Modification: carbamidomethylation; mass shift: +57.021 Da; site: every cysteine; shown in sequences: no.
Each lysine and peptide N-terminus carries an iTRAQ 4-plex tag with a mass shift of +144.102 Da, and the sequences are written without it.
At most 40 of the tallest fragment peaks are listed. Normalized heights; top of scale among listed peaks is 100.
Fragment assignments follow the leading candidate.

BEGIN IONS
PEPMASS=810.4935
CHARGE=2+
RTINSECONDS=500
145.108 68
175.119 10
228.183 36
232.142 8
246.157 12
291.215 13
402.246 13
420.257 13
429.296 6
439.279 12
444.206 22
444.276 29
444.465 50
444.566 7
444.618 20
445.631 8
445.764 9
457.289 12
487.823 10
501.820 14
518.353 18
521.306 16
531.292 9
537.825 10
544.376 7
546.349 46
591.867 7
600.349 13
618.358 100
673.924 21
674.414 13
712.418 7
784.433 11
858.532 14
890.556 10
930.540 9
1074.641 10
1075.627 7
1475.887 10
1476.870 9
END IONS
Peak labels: 145.11 -> whole tag | 246.16 -> a(1)+ | 291.22 -> y(1)+ | 402.25 -> y(2)-H2O+ | 420.26 -> y(2)+ | 439.28 -> internal-KPS-H2O | 457.29 -> internal-KPS | 501.82 -> b(5)++ | 518.35 -> a(2)+ | 521.31 -> y(3)+ | 537.83 -> y(7)++ | 546.35 -> b(2)+ | 591.87 -> b(7)-H2O++ | 600.35 -> y(4)-H2O+ | 618.36 -> y(4)+ | 673.92 -> y(8)++ | 674.41 -> y(8)++ M+1 | 712.42 -> b(4)-H2O+ | 784.43 -> internal-PSKPTE | 890.56 -> y(5)+ | 1074.64 -> y(7)+ | 1075.63 -> y(7)+ M+1
Best candidate: EKPSKPTEK (0.99)
Elemental formula: C61[13C]12H126N16[15N]4O20 | Calculated monoisotopic mass: 1618.9741 Da | Precursor mass error: -1.0 ppm | Share of listed intensity explained: 62% | Protein: Calpastatin (CAST, P20810)

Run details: This one is from Homo sapiens. The peptides result from digestion with trypsin. The measurements were made on LTQ Orbitrap Velos.